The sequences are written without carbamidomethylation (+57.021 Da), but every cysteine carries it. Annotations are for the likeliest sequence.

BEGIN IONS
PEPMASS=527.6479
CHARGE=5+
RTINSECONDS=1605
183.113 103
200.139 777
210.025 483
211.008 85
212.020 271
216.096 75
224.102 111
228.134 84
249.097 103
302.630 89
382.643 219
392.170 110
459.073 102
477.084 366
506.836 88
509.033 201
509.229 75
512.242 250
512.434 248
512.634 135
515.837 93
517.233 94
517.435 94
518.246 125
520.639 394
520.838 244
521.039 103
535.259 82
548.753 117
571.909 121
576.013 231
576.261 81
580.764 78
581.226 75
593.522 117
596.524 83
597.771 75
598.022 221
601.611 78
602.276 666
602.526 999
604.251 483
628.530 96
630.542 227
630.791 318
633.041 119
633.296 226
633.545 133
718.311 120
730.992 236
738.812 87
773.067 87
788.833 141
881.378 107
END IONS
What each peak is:
- y3, 392.170
- y5, 604.251
- y5^2, 302.630
- y6^2, 382.643
- y9^2, 581.226
- y13^2, 788.833
- y14^3, 571.909
- y18^3, 730.992
- b2, 228.134
- a2, 200.139
Peptide call: NLSQHQVIHTGEKPYHCPDCGR selected as M+1
Assignment confidence: high
Modified residues: only the fixed ones
Formula: C110H169N37O35S2
Calculated monoisotopic mass: 2632.2023 Da
Bonds covered: 8 of 21
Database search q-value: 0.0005
Protein: Zinc finger protein 689 (ZNF689, Q96CS4)
Location: 219-240
Observed mass: 2633.203 Da (M+1 peak)

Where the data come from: Species sampled: Homo sapiens. Sample details: strain: HEK293T; material: cells; genotype: FLAG-KAP1 overexpression. Protease used: trypsin. How were the spectra acquired? On Q Exactive, using HCD.